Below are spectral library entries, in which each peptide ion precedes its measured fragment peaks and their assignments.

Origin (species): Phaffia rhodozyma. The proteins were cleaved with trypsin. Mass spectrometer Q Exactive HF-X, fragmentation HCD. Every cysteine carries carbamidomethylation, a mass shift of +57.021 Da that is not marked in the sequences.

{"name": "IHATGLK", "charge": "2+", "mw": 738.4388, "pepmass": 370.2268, "MZ": [110.072,129.102,130.086,136.076,141.102,147.113,157.097,159.113,166.061,167.055,169.097,175.119,185.092,209.103,223.155,225.098,226.155,234.124,244.165,246.124,247.108,251.150,264.134,268.978,274.118,275.102,285.009,299.062,300.062,301.187,303.020,305.177,313.684,329.672,338.677,343.172,345.173,345.213,355.070,360.691,362.198,363.177,373.219,385.227,425.644,432.192,433.192,446.260,447.263,459.212,460.190,462.246,476.214,477.216,480.256,487.262,488.265,489.303,515.330,570.299,610.328,617.320,626.363,641.336], "h": [0.428,0.516,0.253,0.330,0.156,0.410,0.062,0.069,0.410,0.151,0.079,0.202,0.127,0.060,0.128,0.061,0.199,0.208,1.000,0.121,0.470,0.474,0.078,0.075,0.082,0.066,0.719,0.079,0.162,0.071,0.111,0.069,0.563,0.059,0.091,0.062,0.095,0.148,0.650,0.694,0.322,0.079,0.101,0.083,0.066,0.103,0.125,0.123,0.202,0.062,0.086,0.076,0.082,0.128,0.132,0.332,0.542,0.271,0.092,0.196,0.061,0.080,0.094,0.174], "ann": ["imm H","y1-H2O","y1-NH3","","","y1","","","","","","","","","a2","","","","","","","b2","","","","","","","","","","","y6++","","","","","","","","","","","","","","","","","","","b5-H2O","","","b5","","","y5","","","","","y6",""]}
Conf.: 90%

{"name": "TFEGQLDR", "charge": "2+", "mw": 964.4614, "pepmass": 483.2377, "MZ": [110.072,120.081,129.102,136.076,158.092,159.092,175.119,176.107,177.102,186.087,189.087,191.085,203.118,219.149,221.128,225.098,231.113,246.156,249.123,255.148,272.175,273.119,277.118,284.171,290.146,297.119,315.129,338.109,341.192,352.125,359.240,360.155,365.181,381.152,386.203,394.147,396.163,403.230,408.162,409.146,412.157,426.173,437.188,440.236,447.173,453.184,455.199,465.184,514.261,531.288,546.307,553.320,571.282,588.310,610.342,624.353,665.372,681.379,699.342,700.336,717.352,746.423,833.454,864.420], "h": [0.026,0.157,0.033,0.013,0.011,0.013,0.176,0.037,0.049,0.027,0.036,0.013,0.026,0.019,1.000,0.010,0.017,0.010,0.220,0.011,0.023,0.016,0.042,0.013,0.051,0.042,0.023,0.017,0.010,0.011,0.016,0.012,0.014,0.011,0.023,0.015,0.011,0.059,0.012,0.021,0.015,0.028,0.019,0.015,0.034,0.011,0.049,0.173,0.012,0.033,0.013,0.025,0.017,0.413,0.021,0.011,0.017,0.025,0.104,0.036,0.721,0.017,0.019,0.058], "ann": ["","imm F","","","y1-NH3","","y1","","","internal-GQ","","","","","a2","","b2-H2O","","b2","","","y2-NH3","internal-FE","","y2","internal-EGQ-H2O","internal-EGQ","","","","","b3-H2O","","","y3-NH3","","","y3","","","","","","","","","","","y4-NH3","y4","","","y5-NH3","y5","","","","","y6-H2O","","y6","","","y7"]}
Conf.: 99%

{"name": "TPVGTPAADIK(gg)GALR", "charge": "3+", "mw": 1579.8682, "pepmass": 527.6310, "MZ": [110.071,120.081,129.102,130.086,136.076,141.102,147.112,157.097,169.097,169.133,171.113,175.119,184.073,185.091,185.165,187.144,197.128,199.107,201.123,203.103,215.139,218.052,231.097,233.128,254.149,288.203,298.174,329.704,330.166,355.160,355.197,359.239,362.688,386.245,416.261,438.234,450.002,456.241,463.247,478.266,482.254,506.299,532.328,563.321,624.333,626.310,627.313,658.399,661.370,709.348,722.362,723.364,724.367,771.483,777.370,810.398,824.433,838.389,839.395,873.439,886.508,940.505,957.544,1125.628], "h": [0.072,0.239,0.134,0.060,0.297,0.098,0.060,0.055,0.080,0.148,0.223,0.273,0.066,0.067,0.134,1.000,0.104,0.170,0.083,0.204,0.179,0.065,0.160,0.062,0.059,0.066,0.085,0.105,0.085,0.149,0.082,0.065,0.106,0.144,0.833,0.056,0.077,0.115,0.071,0.069,0.106,0.062,0.074,0.284,0.064,0.059,0.071,0.419,0.096,0.058,0.154,0.480,0.783,0.097,0.057,0.172,0.276,0.078,0.228,0.102,0.138,0.059,0.072,0.070], "ann": ["","","","","","","","","","","a2","y1","","","","","","b2","","","","","","","internal-PVG","y2","b3","y5++","","internal-PAAD","b4","y3","","y6++","y4","b5-H2O","","b5","","","","","","y10++","b7","","","y5","","","","","","y6","","b9","","","","","y7","","y8","y10"]}
Conf.: 99%

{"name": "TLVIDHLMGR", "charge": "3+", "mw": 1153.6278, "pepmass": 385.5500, "MZ": [110.072,116.071,120.081,129.102,131.106,133.086,140.143,142.123,143.118,149.045,167.056,169.133,173.128,174.055,175.119,178.308,184.073,185.165,187.144,196.144,199.144,213.160,215.139,221.084,225.043,225.739,226.043,227.022,239.095,244.166,251.151,253.093,265.008,285.009,286.171,287.007,295.102,299.062,307.165,313.111,325.041,350.037,353.108,355.673,359.028,363.181,364.679,366.177,367.069,367.168,367.192,402.964,412.215,421.220,470.755,476.265,571.334,613.323,728.352,841.434,901.925,1177.744,1178.296,1181.125], "h": [0.085,0.054,0.053,0.069,0.045,0.078,0.082,0.048,0.059,0.054,0.147,0.186,0.067,0.052,0.120,0.041,0.083,0.285,1.000,0.142,0.058,0.075,0.125,0.048,0.366,0.042,0.065,0.046,0.278,0.041,0.044,0.070,0.077,0.057,0.088,0.041,0.182,0.174,0.208,0.048,0.085,0.053,0.332,0.049,0.053,0.141,0.197,0.084,0.098,0.041,0.043,0.129,0.070,0.136,0.171,0.220,0.058,0.170,0.256,0.078,0.051,0.052,0.041,0.042], "ann": ["imm H","","","","","","","","","","","","","","y1","","","internal-LV-CO","a2","","","internal-LV","b2","","","","","","","","internal-HL","internal-DH","","","","","","","y5++","","","","","y6-H2O++","","y3","y6++","internal-IDH","","","","","y7-H2O++","y7++","y8++","y4","","y5","y6","y7","","","",""]}
Conf.: 99%